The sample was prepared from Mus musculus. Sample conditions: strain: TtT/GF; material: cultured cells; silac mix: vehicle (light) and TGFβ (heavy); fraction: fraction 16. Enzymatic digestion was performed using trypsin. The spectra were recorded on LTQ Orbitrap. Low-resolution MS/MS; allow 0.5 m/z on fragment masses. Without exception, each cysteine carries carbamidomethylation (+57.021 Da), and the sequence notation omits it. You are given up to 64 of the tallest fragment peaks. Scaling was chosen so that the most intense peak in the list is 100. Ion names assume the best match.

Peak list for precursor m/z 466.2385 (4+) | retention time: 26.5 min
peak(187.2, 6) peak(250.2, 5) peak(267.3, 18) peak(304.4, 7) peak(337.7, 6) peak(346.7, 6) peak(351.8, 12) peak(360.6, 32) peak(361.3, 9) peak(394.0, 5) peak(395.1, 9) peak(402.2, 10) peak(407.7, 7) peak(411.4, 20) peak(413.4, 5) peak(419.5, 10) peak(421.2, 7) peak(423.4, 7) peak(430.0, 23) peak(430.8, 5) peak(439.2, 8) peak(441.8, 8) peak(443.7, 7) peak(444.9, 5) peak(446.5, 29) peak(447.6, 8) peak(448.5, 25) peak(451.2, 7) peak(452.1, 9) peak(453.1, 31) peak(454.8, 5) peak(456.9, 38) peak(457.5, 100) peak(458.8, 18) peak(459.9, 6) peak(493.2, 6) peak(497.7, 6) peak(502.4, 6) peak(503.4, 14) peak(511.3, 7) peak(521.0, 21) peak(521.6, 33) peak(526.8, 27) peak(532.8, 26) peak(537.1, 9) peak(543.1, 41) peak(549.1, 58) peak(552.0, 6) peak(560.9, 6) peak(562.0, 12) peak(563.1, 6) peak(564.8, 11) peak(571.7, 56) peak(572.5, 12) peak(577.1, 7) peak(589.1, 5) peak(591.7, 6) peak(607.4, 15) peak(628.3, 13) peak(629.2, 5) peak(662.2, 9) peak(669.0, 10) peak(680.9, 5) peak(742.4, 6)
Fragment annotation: {"250.2": "y2-17", "267.3": "y2", "360.6": "b6^2", "411.4": "b7^2", "419.5": "y11^3", "452.1": "b4-18", "457.5": "b12^3", "458.8": "b8-18^2", "493.2": "y4", "503.4": "y13^3", "511.3": "b9^2", "521.6": "y9^2", "532.8": "b14^3", "549.1": "y14^3", "560.9": "b10^2", "571.7": "y10^2", "607.4": "b5", "628.3": "y11^2", "742.4": "y6"}
Candidate sequences:
- GCHDHLTLSVSR(+6)PENK(+6) (very high)
Chemical formula: C64[13C]12H124N26O26S
Precursor error: -2.9 ppm
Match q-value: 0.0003
Protein: PDZ and LIM domain protein 4 (Pdlim4, P70271)
Protein positions: 71-86
Taxon: Mus musculus
Order not fixed by the main ion series: G1-C2, D4-H5, L8-S9, S11-R12, P13-E14, N15-K16